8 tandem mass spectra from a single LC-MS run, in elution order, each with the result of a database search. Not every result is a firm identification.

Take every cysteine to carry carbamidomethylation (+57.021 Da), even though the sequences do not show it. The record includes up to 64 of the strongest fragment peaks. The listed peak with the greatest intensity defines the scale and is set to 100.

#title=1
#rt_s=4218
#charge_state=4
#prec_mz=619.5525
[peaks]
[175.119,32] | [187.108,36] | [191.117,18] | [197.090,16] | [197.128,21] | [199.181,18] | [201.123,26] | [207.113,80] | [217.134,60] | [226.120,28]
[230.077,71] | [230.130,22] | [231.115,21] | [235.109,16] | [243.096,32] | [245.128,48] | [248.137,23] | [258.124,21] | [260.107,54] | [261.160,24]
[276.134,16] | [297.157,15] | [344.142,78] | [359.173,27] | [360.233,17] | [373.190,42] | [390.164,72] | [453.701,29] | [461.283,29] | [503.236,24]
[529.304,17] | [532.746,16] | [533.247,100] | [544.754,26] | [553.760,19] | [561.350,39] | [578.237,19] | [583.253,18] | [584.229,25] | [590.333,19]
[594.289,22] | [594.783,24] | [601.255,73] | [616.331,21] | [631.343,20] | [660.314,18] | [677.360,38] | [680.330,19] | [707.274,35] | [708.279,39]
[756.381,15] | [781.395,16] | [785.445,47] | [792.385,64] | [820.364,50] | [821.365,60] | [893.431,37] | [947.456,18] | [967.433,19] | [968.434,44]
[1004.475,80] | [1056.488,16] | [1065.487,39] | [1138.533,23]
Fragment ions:
| m/z | ion |
|---|---|
| 175.119 | y1 +R |
| 360.233 | y3 +GK |
| 461.283 | y4 +T |
| 677.360 | y6 +SE |
| 792.385 | y7 +D |
| 893.431 | y8 +T |
| 1056.488 | y9 +Y |
| 197.128 | b2 +VP |
| 503.236 | b9²⁺ |
| 594.289 | b11-H2O²⁺ |
| 594.783 | b11-NH3²⁺ |
Candidates, best first: {"VPQAIEDHDVTVNYTDSETGKR at M+1": "90%"}
Theoretical neutral mass: 2473.1721 Da

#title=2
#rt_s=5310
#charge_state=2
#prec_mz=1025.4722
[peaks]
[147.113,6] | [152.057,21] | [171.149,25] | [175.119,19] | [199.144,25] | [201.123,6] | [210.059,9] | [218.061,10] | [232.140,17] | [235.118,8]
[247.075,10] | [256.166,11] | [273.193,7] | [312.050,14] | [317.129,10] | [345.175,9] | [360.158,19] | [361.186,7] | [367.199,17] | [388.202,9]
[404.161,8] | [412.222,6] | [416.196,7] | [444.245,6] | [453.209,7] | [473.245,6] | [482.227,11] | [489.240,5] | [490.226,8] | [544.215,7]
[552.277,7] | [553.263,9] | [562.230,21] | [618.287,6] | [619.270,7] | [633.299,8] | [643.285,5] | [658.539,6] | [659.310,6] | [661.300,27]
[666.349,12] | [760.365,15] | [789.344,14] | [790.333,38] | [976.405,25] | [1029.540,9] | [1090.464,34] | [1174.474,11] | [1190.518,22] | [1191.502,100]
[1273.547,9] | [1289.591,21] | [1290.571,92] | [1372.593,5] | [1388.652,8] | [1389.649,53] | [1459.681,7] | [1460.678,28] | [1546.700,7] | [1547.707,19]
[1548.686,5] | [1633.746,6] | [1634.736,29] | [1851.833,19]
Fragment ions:
| m/z | ion |
|---|---|
| 175.119 | y1 +R |
| 232.140 | y2 +G |
| 361.186 | y3 +Q[+0.9840] |
| 490.226 | y4 +E |
| 619.270 | y5 +E |
| 790.333 | y7 +GN |
| 976.405 | y8 +W |
| 1090.464 | y9 +N |
| 1191.502 | y10 +T |
| 1290.571 | y11 +V |
| 1389.649 | y12 +V |
| 1460.678 | y13 +A |
| 1547.707 | y14 +S |
| 1634.736 | y15 +S |
| 199.144 | b2 +VV |
| 256.166 | b3 +G |
| 416.196 | b4 +C |
| 661.300 | b7 +SSA |
| 760.365 | b8 +V |
| 1174.474 | y10-NH3 |
| 1273.547 | y11-NH3 |
| 643.285 | b7-H2O |
| 171.149 | a2 |
| 388.202 | a4 |
| 633.299 | a7 |
| 201.123 | internal VT |
| 218.061 | internal GC |
| 317.129 | internal VGC |
| 345.175 | internal SSAV |
| 404.161 | internal VGCS |
Candidates, best first: {"VVGCSSAVVTNWGNEEQ[+0.9840]GR": "80%", "VVGCSSAVVTNWGN[+0.9840]EEQGR": "15%"}

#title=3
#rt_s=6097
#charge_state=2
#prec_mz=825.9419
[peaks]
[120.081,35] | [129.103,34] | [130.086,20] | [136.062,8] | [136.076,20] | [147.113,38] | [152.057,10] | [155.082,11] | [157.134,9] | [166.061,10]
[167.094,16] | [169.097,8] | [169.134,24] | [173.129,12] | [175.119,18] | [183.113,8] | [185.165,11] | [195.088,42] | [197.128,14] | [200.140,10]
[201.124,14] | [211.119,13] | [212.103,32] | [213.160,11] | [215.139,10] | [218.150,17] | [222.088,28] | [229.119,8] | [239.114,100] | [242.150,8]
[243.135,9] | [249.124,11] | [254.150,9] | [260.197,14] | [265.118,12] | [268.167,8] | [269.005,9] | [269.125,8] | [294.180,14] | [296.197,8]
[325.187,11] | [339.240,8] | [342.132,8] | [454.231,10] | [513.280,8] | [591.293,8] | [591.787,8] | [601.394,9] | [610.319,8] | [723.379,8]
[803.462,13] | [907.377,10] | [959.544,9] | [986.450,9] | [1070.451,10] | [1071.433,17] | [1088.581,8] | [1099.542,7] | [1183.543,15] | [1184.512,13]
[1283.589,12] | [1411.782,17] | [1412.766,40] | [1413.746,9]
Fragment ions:
| m/z | ion |
|---|---|
| 147.113 | y1 +K |
| 260.197 | y2 +I |
| 601.394 | y5 +LEV |
| 803.462 | y7 +SN[+0.9840] |
| 959.544 | y9 +GV |
| 1088.581 | y10 +E |
| 1412.766 | y13 +PNI |
| 239.114 | b2 +TH |
| 129.103 | y1-H2O |
| 130.086 | y1-NH3 |
| 211.119 | a2 |
| 325.187 | internal PNI |
| 454.231 | internal PNIE |
| 610.319 | internal PNIEGV |
Candidates, best first: {"THPNIEGVSN[+0.9840]LEVIK": "95%"}
Theoretical neutral mass: 1649.8625 Da

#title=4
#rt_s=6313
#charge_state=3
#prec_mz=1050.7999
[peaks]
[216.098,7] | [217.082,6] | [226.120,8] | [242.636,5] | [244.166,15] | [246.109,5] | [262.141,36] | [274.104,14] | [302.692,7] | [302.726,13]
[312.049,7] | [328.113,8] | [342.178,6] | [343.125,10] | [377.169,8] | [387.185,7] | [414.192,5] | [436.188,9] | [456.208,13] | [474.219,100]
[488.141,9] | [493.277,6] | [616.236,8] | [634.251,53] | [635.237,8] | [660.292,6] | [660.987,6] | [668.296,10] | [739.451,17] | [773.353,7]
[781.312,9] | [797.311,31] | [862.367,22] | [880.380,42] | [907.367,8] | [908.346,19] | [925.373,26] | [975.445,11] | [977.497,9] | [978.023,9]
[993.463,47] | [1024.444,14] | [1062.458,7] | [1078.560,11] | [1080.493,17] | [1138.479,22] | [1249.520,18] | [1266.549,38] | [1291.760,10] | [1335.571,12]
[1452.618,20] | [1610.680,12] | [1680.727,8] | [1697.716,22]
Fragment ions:
| m/z | ion |
|---|---|
| 262.141 | y2 +DK |
| 377.169 | y3 +D |
| 474.219 | y4 +P |
| 634.251 | y5 +C |
| 797.311 | y6 +Y |
| 925.373 | y7 +Q |
| 1024.444 | y8 +V |
| 1138.479 | y9 +N |
| 1452.618 | y11 +WQ |
| 1610.680 | y13 +GT |
| 1697.716 | y14 +S |
| 436.188 | b5 |
| 781.312 | b8 +EES |
| 880.380 | b9 +V |
| 993.463 | b10 +I |
| 1080.493 | b11 +S |
| 1266.549 | b13 +GE |
| 456.208 | y4-H2O |
| 616.236 | y5-H2O |
| 907.367 | y7-H2O |
| 908.346 | y7-NH3 |
| 1249.520 | y10-NH3 |
| 862.367 | b9-H2O |
| 975.445 | b10-H2O |
| 1335.571 | b14-H2O |
| 668.296 | b14-H2O²⁺ |
| 217.082 | internal SE |
| 246.109 | internal SGT |
| 274.104 | internal SGE |
| 328.113 | internal PDD |
| 342.178 | internal QNV |
| 387.185 | internal ISGE |
| 488.141 | internal CPDD |
Candidates, best first: {"GGPHSEESVISGESVSGTWQNVQYCPDDK at M+1": "99%"}
Theoretical neutral mass: 3148.3680 Da

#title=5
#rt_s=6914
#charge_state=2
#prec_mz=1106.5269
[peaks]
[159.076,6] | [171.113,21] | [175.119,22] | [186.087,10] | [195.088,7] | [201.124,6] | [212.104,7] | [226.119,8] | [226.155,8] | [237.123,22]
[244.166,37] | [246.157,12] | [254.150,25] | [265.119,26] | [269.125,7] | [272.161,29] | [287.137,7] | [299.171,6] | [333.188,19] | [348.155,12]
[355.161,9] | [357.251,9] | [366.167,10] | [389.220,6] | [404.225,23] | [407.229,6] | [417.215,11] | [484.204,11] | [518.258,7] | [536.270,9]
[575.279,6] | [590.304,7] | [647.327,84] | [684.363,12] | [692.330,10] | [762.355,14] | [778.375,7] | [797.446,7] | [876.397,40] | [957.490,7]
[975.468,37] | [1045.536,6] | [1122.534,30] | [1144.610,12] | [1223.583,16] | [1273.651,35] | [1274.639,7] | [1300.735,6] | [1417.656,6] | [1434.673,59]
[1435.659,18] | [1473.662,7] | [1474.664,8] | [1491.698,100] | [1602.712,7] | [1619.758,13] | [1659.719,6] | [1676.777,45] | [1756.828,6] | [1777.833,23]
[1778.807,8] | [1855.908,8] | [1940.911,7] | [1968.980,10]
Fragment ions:
| m/z | ion |
|---|---|
| 175.119 | y1 +R |
| 246.157 | y2 +A |
| 333.188 | y3 +S |
| 404.225 | y4 +A |
| 590.304 | y5 +W |
| 647.327 | y6 +G |
| 762.355 | y7 +D |
| 876.397 | y8 +N |
| 975.468 | y9 +V |
| 1122.534 | y10 +F |
| 1223.583 | y11 +T |
| 1434.673 | y13 +PN |
| 1491.698 | y14 +G |
| 1619.758 | y15 +Q |
| 1676.777 | y16 +G |
| 1777.833 | y17 +T |
| 171.113 | b2 +AV |
| 272.161 | b3 +T |
| 536.270 | b5 +YT |
| 778.375 | b8 +GQG |
| 1417.656 | y13-NH3 |
| 1474.664 | y14-NH3 |
| 254.150 | b3-H2O |
| 417.215 | b4-H2O |
| 518.258 | b5-H2O |
| 575.279 | b6-H2O |
| 244.166 | a3 |
| 159.076 | internal TG |
| 186.087 | internal GQ |
| 201.124 | internal VT |
| 212.104 | internal PN |
| 237.123 | internal TY-CO |
| 265.119 | internal TY |
| 269.125 | internal GPN |
| 287.137 | internal TGQ |
| 348.155 | internal TYT-H2O |
| 366.167 | internal TYT |
Candidates, best first: {"AVTYTGQGPNTFVNDGWASAR": "99%"}
Theoretical neutral mass: 2211.0345 Da

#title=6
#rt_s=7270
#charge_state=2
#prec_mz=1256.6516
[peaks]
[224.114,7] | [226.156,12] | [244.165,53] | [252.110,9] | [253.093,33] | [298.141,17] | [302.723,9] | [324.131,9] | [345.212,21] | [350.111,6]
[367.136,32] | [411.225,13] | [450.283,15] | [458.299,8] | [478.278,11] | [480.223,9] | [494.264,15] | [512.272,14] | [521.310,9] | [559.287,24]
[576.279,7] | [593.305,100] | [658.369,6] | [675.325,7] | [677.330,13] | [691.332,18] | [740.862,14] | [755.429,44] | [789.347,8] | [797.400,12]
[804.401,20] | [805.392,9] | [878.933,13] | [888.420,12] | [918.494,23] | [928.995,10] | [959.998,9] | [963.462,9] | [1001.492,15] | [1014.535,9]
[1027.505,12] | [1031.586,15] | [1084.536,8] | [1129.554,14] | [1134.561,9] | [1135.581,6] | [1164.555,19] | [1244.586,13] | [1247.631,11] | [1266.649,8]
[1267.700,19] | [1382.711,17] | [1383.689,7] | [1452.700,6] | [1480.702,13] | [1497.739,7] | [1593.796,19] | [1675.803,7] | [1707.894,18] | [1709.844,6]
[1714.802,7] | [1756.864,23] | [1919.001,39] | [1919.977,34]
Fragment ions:
| m/z | ion |
|---|---|
| 244.165 | y2 +PK |
| 345.212 | y3 +T |
| 458.299 | y4 +L |
| 658.369 | y6 +AE |
| 755.429 | y7 +P |
| 918.494 | y8 +Y |
| 1031.586 | y9 +I |
| 1267.700 | y11 +HV |
| 1382.711 | y12 +D |
| 1497.739 | y13 +D |
| 1707.894 | y15 +PI |
| 1919.001 | y17 +PN |
| 959.998 | y17²⁺ |
| 478.278 | b4 |
| 593.305 | b5 +D |
| 804.401 | b7 +PN |
| 1014.535 | b9 +PI |
| 1129.554 | b10 +D |
| 1244.586 | b11 +D |
| 691.332 | b12²⁺ +H |
| 1480.702 | b13 +V |
| 740.862 | b13²⁺ |
| 1593.796 | b14 +I |
| 797.400 | b14²⁺ |
| 1756.864 | b15 +Y |
| 878.933 | b15²⁺ |
| 1027.505 | b18²⁺ +PAE |
| 1134.561 | b20²⁺ +LT |
| 226.156 | y2-H2O |
| 576.279 | b5-NH3 |
| 450.283 | a4 |
| 1247.631 | p-NH3²⁺ |
| 224.114 | internal NH-CO |
| 252.110 | internal NH |
| 253.093 | internal HD |
| 298.141 | internal PAE |
| 367.136 | internal NHD |
| 411.225 | internal PAEL |
| 480.223 | internal LNHD |
| 512.272 | internal PAELT |
Candidates, best first: {"LLNHDPNPIDDHVIYPAELTPK at M+1": "99%"}
Theoretical neutral mass: 2510.2805 Da

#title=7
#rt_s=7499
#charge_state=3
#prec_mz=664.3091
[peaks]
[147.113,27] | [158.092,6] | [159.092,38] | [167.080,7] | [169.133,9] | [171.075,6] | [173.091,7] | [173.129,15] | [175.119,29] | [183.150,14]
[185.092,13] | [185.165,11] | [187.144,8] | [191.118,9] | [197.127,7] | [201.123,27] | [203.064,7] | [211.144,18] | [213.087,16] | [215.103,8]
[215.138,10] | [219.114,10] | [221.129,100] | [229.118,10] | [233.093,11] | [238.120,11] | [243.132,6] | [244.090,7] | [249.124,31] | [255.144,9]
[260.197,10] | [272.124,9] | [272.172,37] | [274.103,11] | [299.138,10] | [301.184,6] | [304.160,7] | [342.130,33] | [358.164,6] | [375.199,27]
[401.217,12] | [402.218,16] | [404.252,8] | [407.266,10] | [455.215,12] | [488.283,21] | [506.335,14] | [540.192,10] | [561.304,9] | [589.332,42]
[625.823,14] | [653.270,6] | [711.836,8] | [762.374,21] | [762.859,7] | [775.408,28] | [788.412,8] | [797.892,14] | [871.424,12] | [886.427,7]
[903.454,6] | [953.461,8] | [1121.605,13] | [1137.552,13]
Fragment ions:
| m/z | ion |
|---|---|
| 175.119 | y1 +R |
| 304.160 | y2 +E |
| 375.199 | y3 +A |
| 488.283 | y4 +L |
| 589.332 | y5 +T |
| 775.408 | y6 +W |
| 158.092 | y1-NH3 |
| 540.192 | b5-H2O |
| 342.130 | internal PDE |
| 358.164 | internal DEI |
| 401.217 | internal WTL |
| 455.215 | internal PDEI |
| 159.092 | imm(W) |
Candidates, best first: {"ESPDEIVDSDQWTLAER at M+1": "90%"}
Theoretical neutral mass: 1988.8963 Da

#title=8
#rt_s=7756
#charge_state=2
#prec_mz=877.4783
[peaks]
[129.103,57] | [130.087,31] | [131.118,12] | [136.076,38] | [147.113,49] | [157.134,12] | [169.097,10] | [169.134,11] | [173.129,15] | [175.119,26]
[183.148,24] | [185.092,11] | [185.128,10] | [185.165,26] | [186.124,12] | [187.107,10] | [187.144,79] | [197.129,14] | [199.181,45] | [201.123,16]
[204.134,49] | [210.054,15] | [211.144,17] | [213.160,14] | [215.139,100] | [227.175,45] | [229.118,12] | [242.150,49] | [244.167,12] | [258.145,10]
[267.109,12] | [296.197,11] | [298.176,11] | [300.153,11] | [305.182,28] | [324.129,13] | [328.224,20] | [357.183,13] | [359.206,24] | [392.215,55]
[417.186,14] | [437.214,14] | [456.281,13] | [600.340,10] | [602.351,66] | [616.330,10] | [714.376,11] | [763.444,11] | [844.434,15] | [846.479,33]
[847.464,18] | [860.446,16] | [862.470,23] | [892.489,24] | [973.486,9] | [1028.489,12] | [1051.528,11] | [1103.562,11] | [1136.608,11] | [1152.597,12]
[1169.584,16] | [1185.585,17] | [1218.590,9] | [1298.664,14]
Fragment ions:
| m/z | ion |
|---|---|
| 147.113 | y1 +K |
| 204.134 | y2 +G |
| 305.182 | y3 +T |
| 392.215 | y4 +S |
| 602.351 | y6 +PL |
| 862.470 | y8 +P[+15.9949]F |
| 1185.585 | y11 +GHE |
| 1298.664 | y12 +L |
| 215.139 | b2 +TL |
| 328.224 | b3 +I |
| 456.281 | b4 +Q |
| 763.444 | b7 +LGH |
| 892.489 | b8 +E |
| 1152.597 | b10 +P[+15.9949]F |
| 129.103 | y1-H2O |
| 130.087 | y1-NH3 |
| 186.124 | y2-H2O |
| 187.107 | y2-NH3 |
| 973.486 | y9-H2O |
| 197.129 | b2-H2O |
| 616.330 | b11-H2O²⁺ |
| 187.144 | a2 |
| 173.129 | internal LS-CO |
| 183.148 | internal PL-CO |
| 199.181 | internal LI-CO |
| 201.123 | internal LS |
| 211.144 | internal PL |
| 227.175 | internal LI |
| 242.150 | internal IQ |
| 267.109 | internal HE |
| 298.176 | internal PLS |
| 324.129 | internal GHE |
| 437.214 | internal LGHE |
Candidates, best first: {"TLIQLGHEP[+15.9949]FPLSTGK": "70%"}

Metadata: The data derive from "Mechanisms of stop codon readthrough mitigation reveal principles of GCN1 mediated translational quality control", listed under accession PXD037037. Species listed for the study: Caenorhabditis elegans and Homo sapiens. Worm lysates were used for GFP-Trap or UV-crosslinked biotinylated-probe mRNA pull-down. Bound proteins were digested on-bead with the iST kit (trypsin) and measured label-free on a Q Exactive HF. Peptides were generated by digestion with trypsin. Tandem mass spectra were obtained on Q Exactive HF by means of HCD fragmentation.